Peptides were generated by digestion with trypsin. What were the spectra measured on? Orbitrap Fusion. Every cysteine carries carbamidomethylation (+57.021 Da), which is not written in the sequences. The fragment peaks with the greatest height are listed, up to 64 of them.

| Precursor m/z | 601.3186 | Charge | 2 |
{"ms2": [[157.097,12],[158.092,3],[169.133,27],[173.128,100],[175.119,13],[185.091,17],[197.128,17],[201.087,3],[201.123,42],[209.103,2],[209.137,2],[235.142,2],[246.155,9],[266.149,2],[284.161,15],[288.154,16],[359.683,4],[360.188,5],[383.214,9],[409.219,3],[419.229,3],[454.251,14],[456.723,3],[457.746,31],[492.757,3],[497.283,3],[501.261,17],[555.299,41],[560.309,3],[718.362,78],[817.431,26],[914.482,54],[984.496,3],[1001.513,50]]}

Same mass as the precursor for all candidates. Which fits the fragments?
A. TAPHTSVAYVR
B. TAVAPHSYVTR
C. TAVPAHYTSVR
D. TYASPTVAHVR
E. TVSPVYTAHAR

E
The number of matched b and y ions is 1 for A, 1 for B, 1 for C, 1 for D and 15 for E.

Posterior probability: 99%
Peak annotations: int. SP-CO at 157.10, y1-NH3 at 158.09, int. PV-CO at 169.13, a2 at 173.13, y1 at 175.12, int. SP at 185.09, int. PV at 197.13, b2 at 201.12, int. AH at 209.10, y2 at 246.16, int. VSP-H2O at 266.15, int. VSP at 284.16, b3 at 288.15, y6(2+) at 359.68, y3 at 383.21, y7(2+) at 409.22, y4 at 454.25, y8(2+) at 457.75, y9(2+) at 501.26, y5 at 555.30, y6 at 718.36, y7 at 817.43, y8 at 914.48, y9-NH3 at 984.50, y9 at 1001.51